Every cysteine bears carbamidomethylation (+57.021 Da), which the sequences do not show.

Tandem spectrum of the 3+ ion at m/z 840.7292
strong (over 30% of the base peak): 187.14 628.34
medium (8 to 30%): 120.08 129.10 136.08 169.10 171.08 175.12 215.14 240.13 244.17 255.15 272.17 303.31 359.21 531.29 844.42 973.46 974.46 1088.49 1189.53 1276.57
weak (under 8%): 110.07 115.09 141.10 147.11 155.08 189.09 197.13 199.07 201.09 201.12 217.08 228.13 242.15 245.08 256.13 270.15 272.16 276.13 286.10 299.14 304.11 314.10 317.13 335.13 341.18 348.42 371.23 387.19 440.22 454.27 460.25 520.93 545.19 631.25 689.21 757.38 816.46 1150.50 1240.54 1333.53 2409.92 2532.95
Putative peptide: TIGSLEAEADSGLSTDESEPATSPR [0.99]
Error: +5.8 ppm
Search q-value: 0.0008
Protein's organism: Mus musculus
Observed mass: 2519.166 Da
Order taken from the database: T1-I2, S4-L13
Assignments:
y1	175.12
y2	272.17
y3	359.21
y4	460.25
y5	531.29
y6	628.34
y7	757.38
y8	844.42
y9	973.46
y10	1088.49
y11	1189.53
y12	1276.57
b2	215.14
b3	272.16
y2-NH3	255.15
b2-H2O	197.13
b4-H2O	341.18
b5-H2O	454.27
a2	187.14
a3	244.17
internal PA-CO	141.10
internal PA	169.10
internal ST-H2O	171.08
internal ST	189.09
internal TD-H2O	199.07
internal EA	201.09
internal SL	201.12
internal TD	217.08
internal DE	245.08
internal PAT	270.15
internal STD-H2O	286.10
internal STD	304.11
internal IGSL	371.23
internal GSLE	387.19
y9+i	974.46

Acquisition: Biological source: Mus musculus. Protein digestion was performed with trypsin. The fragmentation method was HCD, and the measurements were made on Q Exactive HF.